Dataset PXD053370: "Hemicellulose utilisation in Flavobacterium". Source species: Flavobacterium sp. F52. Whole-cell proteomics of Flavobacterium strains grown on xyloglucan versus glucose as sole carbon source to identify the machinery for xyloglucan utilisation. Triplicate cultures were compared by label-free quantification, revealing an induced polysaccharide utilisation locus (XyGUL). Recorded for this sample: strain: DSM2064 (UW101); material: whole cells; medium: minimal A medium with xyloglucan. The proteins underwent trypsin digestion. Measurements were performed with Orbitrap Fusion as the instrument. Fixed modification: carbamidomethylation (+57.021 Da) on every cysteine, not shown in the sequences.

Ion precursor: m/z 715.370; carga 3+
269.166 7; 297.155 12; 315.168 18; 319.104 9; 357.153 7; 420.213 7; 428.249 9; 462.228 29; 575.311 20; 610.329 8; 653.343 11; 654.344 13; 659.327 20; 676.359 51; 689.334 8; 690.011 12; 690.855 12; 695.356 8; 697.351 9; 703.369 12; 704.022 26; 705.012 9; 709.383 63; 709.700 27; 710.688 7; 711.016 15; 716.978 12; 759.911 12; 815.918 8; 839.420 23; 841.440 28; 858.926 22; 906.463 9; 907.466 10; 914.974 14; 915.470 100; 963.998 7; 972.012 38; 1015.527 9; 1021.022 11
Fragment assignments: 462.228: y4, 575.311: y5 +I, 676.359: y6 +T, 839.420: y7 +Y, 420.213: y7++, 858.926: y15++, 915.470: y16++ +L, 972.012: y17++ +I, 1015.527: y18++ +S, 315.168: b3 +NSI, 428.249: b4 +L, 653.343: b12++, 659.327: y6-NH3, 906.463: y16-H2O++, 297.155: b3-H2O, 709.700: precursor-NH3+++
Top candidate: NSILSLHPDINTYTISEAR - very likely
Calculated monoisotopic mass: 2143.0909 Da | Explained intensity: 55% | Bonds covered: 8 of 18 | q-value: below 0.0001 | Measured neutral mass: 2143.088 Da | Residues the ladder does not order: S5-T12, S16-R19